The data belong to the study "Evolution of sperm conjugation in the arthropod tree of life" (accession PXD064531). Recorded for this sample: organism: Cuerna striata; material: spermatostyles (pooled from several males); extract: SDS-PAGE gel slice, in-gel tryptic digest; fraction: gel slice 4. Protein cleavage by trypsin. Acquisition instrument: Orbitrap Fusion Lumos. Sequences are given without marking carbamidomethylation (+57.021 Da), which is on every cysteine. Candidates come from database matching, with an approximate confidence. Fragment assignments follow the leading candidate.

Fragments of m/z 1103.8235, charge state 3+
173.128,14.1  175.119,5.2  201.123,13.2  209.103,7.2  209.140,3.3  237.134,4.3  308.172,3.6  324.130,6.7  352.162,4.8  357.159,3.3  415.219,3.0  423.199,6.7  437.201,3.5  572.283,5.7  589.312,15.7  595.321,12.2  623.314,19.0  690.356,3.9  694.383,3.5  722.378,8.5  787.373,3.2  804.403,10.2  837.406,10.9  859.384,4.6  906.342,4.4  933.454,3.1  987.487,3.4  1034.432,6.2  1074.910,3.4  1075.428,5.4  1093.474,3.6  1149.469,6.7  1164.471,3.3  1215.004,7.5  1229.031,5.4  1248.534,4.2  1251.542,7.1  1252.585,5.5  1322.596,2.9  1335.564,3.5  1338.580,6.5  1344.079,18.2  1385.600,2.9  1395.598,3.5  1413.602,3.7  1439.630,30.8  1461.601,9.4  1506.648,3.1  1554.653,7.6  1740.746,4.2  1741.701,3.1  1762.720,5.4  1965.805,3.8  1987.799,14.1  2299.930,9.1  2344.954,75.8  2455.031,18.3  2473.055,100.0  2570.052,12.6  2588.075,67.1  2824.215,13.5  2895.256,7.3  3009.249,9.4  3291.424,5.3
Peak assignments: 175.119 = y1, 589.312 = y5, 690.356 = y6, 804.403 = y7, 933.454 = y8, 1093.474 = y9, 1251.542 = y11, 1338.580 = y12, 1439.630 = y13, 1554.653 = y14, 1740.746 = y15, 1074.910 = y18²⁺, 2344.954 = y20, 2473.055 = y21, 2588.075 = y22, 1344.079 = y23²⁺, 2824.215 = y24, 2895.256 = y25, 201.123 = b2, 415.219 = b4, 623.314 = b6, 722.378 = b7, 837.406 = b8, 572.283 = y5-NH3, 787.373 = y7-NH3, 1164.471 = y20-NH3²⁺, 2455.031 = y21-H2O, 2570.052 = y22-H2O, 1335.564 = y23-NH3²⁺, 173.128 = a2, 595.321 = a6, 209.103 = internal AH, 209.140 = internal HV-CO, 237.134 = internal HV, 308.172 = internal AHV, 324.130 = internal DAH, 352.162 = internal HVD, 357.159 = internal PVC, 423.199 = internal VDAH
Likeliest peptide: SLVDAHVDKPVCPEWDTSGTCENTPGPYR and a sodium ion in place of a proton (+21.982 Da), position not fixed by the fragments
Estimated probability: 0.90
Neutral mass: 3308.449 Da